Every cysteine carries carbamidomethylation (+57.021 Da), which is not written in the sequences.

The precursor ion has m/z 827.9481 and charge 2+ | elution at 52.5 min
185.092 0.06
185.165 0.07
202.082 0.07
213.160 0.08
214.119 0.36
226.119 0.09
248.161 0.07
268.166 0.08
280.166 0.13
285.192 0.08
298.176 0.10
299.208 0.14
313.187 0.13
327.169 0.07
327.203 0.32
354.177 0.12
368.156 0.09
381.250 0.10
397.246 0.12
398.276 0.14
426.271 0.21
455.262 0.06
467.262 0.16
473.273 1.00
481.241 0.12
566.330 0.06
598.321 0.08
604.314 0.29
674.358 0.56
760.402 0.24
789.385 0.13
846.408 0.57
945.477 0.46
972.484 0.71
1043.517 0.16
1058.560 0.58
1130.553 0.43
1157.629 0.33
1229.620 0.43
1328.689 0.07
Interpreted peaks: 248.161: y2+ +TK, 473.273: y4+ +PQ, 604.314: y5+ +M, 760.402: y7+ +GV, 972.484: y9+ +PD, 1043.517: y10+ +A, 1130.553: y11+ +S, 1229.620: y12+ +V, 1328.689: y13+ +V, 214.119: b3+ +GGV, 327.203: b4+ +L, 426.271: b5+ +V, 455.262: y4-H2O+, 299.208: a4+, 398.276: a5+, 185.165: int(VL-CO), 213.160: int(VL), 226.119: int(PQ), 327.169: int(PQT)
Peptide matches:
1) GGVLVVSAPDGVMPQTK (prob. 99%)
PTMs: none; Chemical formula: C72H123N19O23S; Monoisotopic mass: 1653.8760 Da; Precursor error: +3.4 ppm; Matched intensity: 55%; Cleavages seen: 10 of 16; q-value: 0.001; From protein: Elongation factor Tu (tufA, A0A0B7GXP9); Neutral mass: 1653.882 Da; Peptide ends: one end was not made by the enzyme; Stretches of unproven order: G1-V3, P9-D10, G11-V12, P14-Q15, T16-K17

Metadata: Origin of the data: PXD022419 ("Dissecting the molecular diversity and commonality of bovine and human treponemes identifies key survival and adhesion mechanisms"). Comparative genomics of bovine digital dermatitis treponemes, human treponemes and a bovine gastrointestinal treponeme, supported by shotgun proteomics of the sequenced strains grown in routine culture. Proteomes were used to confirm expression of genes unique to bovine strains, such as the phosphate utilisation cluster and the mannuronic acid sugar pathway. Sample details: organism: Treponema phagedenis; material: cell pellet. Proteins were cut into peptides with trypsin. Note that the instrument was Q Exactive.